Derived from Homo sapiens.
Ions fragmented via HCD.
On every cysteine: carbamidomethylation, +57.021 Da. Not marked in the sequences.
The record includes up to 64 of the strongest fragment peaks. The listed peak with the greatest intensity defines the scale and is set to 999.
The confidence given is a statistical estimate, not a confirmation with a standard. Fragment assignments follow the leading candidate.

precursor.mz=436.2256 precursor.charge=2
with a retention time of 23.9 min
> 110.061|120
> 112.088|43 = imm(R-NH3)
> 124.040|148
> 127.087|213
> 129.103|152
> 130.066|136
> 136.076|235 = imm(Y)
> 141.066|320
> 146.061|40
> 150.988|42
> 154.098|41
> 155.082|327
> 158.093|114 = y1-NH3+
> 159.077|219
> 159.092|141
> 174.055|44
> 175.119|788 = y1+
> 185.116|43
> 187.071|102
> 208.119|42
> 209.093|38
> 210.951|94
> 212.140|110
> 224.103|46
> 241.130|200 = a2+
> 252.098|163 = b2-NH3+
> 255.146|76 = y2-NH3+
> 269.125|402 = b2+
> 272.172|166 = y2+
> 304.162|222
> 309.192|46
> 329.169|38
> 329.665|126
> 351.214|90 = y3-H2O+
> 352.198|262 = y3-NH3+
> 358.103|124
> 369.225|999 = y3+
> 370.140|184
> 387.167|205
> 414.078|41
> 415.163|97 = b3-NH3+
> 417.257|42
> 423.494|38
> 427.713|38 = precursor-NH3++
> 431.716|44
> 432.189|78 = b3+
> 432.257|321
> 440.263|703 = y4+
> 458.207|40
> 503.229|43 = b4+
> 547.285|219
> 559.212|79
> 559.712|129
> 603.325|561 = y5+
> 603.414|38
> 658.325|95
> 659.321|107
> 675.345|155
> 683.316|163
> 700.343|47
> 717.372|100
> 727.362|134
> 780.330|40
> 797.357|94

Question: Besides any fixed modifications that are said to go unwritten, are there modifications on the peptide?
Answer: Yes, the peptide bears carbamylation on the N-terminus.

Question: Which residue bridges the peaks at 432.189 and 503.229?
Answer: They sit 71.040 apart, and that matches alanine (A) (residue mass 71.037).

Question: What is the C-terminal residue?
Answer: Arginine, written R.

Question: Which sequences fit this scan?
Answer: [Carbamyl]-QPYAPPR
Confidence: confident
Alternative assignments: -

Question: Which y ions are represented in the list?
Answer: y1, y2, y3, y4 and y5.